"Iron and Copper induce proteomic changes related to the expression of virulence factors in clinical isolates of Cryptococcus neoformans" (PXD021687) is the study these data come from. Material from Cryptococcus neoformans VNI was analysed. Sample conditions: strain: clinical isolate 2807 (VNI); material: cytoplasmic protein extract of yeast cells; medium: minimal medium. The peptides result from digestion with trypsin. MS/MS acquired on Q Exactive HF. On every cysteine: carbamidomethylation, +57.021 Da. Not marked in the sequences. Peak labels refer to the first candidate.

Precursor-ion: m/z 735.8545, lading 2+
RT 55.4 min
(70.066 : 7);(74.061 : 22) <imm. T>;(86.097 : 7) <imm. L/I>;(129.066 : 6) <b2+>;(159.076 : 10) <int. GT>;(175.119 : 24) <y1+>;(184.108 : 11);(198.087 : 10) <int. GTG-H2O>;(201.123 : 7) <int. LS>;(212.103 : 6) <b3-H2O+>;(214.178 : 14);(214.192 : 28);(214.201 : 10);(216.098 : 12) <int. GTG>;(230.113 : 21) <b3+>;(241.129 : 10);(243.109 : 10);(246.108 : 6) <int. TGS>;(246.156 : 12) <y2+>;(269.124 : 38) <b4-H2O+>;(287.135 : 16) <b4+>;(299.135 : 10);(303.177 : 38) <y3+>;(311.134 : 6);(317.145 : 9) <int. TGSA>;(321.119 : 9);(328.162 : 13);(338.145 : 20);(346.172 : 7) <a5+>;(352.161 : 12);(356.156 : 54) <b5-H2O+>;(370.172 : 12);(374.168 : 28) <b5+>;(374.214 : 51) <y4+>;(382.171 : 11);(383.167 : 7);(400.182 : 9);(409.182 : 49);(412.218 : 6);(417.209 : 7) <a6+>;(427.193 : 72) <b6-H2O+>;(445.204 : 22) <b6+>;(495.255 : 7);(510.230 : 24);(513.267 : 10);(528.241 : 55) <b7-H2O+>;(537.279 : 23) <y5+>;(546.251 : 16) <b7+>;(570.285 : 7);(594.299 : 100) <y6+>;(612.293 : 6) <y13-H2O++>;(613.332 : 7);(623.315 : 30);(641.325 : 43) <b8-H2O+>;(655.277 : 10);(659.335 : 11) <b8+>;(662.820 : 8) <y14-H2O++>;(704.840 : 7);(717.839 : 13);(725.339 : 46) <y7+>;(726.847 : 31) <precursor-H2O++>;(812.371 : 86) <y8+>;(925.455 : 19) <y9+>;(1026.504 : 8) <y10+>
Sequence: AGTGSATLSMGYAGAR, high, 99%
Mods: none
Molecular formula: C60H99N19O22S
Theoretical neutral mass: 1469.6933 Da
Observed mass: 1469.694 Da
Order not fixed by the main ion series: A1-G2